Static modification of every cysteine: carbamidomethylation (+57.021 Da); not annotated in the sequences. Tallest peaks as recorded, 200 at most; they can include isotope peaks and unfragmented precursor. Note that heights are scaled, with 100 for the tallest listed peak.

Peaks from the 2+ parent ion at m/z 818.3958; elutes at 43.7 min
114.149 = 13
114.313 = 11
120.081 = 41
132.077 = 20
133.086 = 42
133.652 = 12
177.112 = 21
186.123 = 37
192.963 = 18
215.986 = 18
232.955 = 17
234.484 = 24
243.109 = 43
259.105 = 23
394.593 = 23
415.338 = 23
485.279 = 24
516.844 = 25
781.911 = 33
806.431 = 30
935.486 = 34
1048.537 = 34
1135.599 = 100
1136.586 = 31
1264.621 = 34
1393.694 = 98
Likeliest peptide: NQEESLEFELELR - high, 90%
Modified residues: none
Elemental formula: C70H110N18O27
Calculated mass: 1634.7788 Da
Precursor mass error: -1.1 ppm
Matched intensity: 46%
Precursor neutral mass: 1634.777 Da
Order taken from the database: N1-Q2, S5-L6, F8-R13
Fragment annotation:
806.431	y6
935.486	y7
1135.599	y9
1264.621	y10
1393.694	y11
243.109	b2
120.081	immonium F

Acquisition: Recorded for this sample: organism: Helicobacter pylori. Protease for the digest: trypsin.